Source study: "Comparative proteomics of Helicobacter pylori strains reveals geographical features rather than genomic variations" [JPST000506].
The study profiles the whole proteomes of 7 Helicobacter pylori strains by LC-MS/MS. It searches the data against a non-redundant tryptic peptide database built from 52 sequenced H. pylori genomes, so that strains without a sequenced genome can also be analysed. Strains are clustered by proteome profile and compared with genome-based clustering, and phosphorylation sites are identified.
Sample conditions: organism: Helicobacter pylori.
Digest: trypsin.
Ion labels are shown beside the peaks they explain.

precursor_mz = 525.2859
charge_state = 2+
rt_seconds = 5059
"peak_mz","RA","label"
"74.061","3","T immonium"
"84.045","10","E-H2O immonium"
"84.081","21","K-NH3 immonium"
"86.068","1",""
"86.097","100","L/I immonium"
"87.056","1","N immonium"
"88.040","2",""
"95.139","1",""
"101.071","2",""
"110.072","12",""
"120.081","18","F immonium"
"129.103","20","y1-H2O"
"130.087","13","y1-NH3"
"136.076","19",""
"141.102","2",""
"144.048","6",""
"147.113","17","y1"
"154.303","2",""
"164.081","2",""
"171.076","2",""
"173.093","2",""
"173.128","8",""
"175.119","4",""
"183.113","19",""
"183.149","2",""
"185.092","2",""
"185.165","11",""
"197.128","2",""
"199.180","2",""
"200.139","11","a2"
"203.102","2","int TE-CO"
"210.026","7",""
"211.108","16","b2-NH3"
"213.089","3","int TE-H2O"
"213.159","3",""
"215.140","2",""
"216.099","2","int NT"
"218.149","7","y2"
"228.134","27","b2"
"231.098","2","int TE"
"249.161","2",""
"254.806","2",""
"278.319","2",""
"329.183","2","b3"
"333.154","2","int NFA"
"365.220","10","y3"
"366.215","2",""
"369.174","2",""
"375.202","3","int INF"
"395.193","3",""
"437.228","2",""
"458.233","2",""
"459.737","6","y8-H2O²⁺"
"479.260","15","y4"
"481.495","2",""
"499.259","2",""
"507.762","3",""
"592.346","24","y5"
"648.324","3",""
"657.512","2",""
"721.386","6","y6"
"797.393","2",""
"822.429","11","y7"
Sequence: LNTEINFAK (prob. 99%)
Calculated mass: 1048.5553 Da
Mass error: +1.8 ppm
Matched intensity: 71%
Bond coverage: 7 of 8
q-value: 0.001